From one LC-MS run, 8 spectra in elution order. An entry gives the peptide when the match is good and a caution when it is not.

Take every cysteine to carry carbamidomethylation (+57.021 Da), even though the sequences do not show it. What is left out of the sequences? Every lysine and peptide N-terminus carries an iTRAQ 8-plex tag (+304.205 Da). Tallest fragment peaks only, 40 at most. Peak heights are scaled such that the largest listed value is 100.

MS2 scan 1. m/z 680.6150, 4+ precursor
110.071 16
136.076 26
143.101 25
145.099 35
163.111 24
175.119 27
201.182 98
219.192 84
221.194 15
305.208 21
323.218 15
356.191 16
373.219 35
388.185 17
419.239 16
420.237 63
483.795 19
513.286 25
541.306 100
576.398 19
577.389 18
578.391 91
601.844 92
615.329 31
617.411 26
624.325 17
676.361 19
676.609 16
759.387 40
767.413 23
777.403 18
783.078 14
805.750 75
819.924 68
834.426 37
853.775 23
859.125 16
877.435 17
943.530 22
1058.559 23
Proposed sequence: DNKN[+0.9840]GTYDFSYKPTR - fairly high, 85%
Fragment annotation: 175.119 [y1], 373.219 [y3], 601.844 [y7++], 819.924 [y11++], 877.435 [y12++], 767.413 [y14+++], 420.237 [b1], 483.795 [b3++], 541.306 [b4++], 759.387 [b8++], 783.078 [b12+++], 356.191 [y3-NH3], 676.361 [precursor-NH3++++], 136.076 [Imm-Y], 676.609 [precursor-NH3++++ iso1]

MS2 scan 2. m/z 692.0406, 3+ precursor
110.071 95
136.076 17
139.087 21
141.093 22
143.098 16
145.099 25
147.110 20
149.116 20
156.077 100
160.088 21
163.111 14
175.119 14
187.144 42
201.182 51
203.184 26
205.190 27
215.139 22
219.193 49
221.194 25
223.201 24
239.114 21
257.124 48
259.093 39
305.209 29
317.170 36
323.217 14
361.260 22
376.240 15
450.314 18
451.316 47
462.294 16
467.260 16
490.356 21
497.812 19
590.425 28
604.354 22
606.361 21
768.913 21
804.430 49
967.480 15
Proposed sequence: WKAPESDGGAPITH - medium, 80%
Fragment annotation: 156.077 [y1], 257.124 [y2], 467.260 [y4], 462.294 [b2++], 497.812 [b3++], 768.913 [b9++], 804.430 [b10++], 239.114 [y2-H2O], 110.071 [Imm-H], 305.209 [whole tag]

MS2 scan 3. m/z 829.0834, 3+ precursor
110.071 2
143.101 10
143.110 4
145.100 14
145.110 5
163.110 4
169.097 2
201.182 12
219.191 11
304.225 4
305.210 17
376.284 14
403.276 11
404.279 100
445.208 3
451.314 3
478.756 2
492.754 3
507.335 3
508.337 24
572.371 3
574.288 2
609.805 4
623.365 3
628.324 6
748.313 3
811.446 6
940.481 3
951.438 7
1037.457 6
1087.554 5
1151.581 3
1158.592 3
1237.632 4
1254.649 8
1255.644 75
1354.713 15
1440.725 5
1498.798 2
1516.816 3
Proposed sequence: LEGQN[+0.9840]HYALVTEHNDLGGGR - low, 45%; else LEGQ[+0.9840]NHYALVTEHNDLGGGR - very low, 15%
The fragments leave the site open.
Fragment annotation, assuming the first: 574.288 [y6], 492.754 [b6++], 609.805 [b8++], 1037.457 [y10-H2O], 110.071 [Imm-H], 305.210 [whole tag]

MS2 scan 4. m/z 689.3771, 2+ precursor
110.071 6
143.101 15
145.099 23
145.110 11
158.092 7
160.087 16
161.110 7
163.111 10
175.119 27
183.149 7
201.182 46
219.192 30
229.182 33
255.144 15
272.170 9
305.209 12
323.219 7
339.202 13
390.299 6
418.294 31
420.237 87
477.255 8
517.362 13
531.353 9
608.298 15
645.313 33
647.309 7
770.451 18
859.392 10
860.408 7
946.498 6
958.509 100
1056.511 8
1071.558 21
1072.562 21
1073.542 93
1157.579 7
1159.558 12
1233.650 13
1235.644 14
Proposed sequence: N[+0.9840]GMPIQLGSR - high, 99%
Fragment annotation: 175.119 [y1], 770.451 [y7], 958.509 [y9], 420.237 [b1], 477.255 [b2], 608.298 [b3], 946.498 [b6], 158.092 [y1-NH3], 339.202 [internal PIQ], 305.209 [whole tag]

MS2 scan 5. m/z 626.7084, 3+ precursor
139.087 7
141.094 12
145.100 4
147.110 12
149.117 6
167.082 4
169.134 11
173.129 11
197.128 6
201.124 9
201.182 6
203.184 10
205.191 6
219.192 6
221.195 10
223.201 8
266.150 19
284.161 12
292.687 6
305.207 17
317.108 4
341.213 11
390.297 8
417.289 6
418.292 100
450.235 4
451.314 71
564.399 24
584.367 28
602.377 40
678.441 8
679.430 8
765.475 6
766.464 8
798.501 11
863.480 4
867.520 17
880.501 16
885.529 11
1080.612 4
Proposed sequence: LPSPVSLN[+0.9840]SNIK - medium, 65%; else LPSPVSLNSN[+0.9840]IK - very low, 30%
The fragments leave the site open.
Fragment annotation, assuming the first: 451.314 [y1], 564.399 [y2], 678.441 [y3], 765.475 [y4], 880.501 [y5], 1080.612 [y7], 418.292 [b1], 602.377 [b3], 798.501 [b5], 885.529 [b6], 863.480 [y5-NH3], 584.367 [b3-H2O], 867.520 [b6-H2O], 390.297 [a1], 169.134 [internal PV-CO], 173.129 [internal SL-CO], 197.128 [internal PV], 201.124 [internal SL], 266.150 [internal SPV-H2O], 284.161 [internal SPV], 317.108 [internal N[+0.9840]SN]

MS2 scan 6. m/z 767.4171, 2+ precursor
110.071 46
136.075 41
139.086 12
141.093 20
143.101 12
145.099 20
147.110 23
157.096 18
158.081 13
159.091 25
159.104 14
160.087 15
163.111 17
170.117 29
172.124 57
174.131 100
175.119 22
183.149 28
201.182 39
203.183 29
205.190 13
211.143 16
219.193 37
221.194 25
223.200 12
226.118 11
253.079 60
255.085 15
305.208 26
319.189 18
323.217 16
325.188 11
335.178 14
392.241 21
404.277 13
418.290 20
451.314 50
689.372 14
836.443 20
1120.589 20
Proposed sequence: SPEAFLGNPINA - very low, 35%
Fragment annotation: 392.241 [b1], 689.372 [b4], 836.443 [b5], 1120.589 [b8]

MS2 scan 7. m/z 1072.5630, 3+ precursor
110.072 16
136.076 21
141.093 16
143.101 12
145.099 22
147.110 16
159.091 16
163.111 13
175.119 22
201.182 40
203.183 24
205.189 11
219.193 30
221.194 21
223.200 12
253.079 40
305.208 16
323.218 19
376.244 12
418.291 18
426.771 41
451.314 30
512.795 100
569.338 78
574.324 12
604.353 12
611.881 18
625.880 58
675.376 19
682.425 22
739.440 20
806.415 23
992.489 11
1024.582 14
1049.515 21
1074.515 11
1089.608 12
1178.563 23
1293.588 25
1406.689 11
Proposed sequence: KDGDLIINCTAIDEGWMTGTIQR - high, 99%
Fragment annotation: 175.119 [y1], 574.324 [y5], 675.376 [y6], 806.415 [y7], 992.489 [y8], 1049.515 [y9], 1178.563 [y10], 1293.588 [y11], 1406.689 [y12], 426.771 [b2++], 1024.582 [b4], 512.795 [b4++], 569.338 [b5++], 625.880 [b6++], 682.425 [b7++], 739.440 [b8++], 159.091 [Imm-W]

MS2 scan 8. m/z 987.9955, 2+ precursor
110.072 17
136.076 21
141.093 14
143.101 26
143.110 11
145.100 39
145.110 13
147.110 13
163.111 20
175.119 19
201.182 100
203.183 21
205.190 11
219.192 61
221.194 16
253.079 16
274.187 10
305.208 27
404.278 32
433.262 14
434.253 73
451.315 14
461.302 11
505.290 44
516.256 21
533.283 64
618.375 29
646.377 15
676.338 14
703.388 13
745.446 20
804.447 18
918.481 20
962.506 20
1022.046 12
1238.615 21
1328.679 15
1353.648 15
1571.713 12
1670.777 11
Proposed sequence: VGFVFTNDDLCEVR - medium, 80%
Fragment annotation: 175.119 [y1], 274.187 [y2], 676.338 [y5], 1571.713 [y13], 404.278 [b1], 461.302 [b2]

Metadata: The biological source of the sample is Penaeus vannamei. Shrimp (Penaeus vannamei) were injected with dsRNA against interferon regulatory factor (PvIRF) or control EGFP dsRNA, then infected with white spot syndrome virus 12 h later. Hepatopancreas was collected 12 h after infection, pooled into three subgroups per group, and profiled by iTRAQ quantitative proteomics. Sample details: material: hepatopancreas; treatment: white spot syndrome virus infection; time: 12 h post infection. Digestion enzyme: trypsin. MS/MS acquired on Q Exactive HF.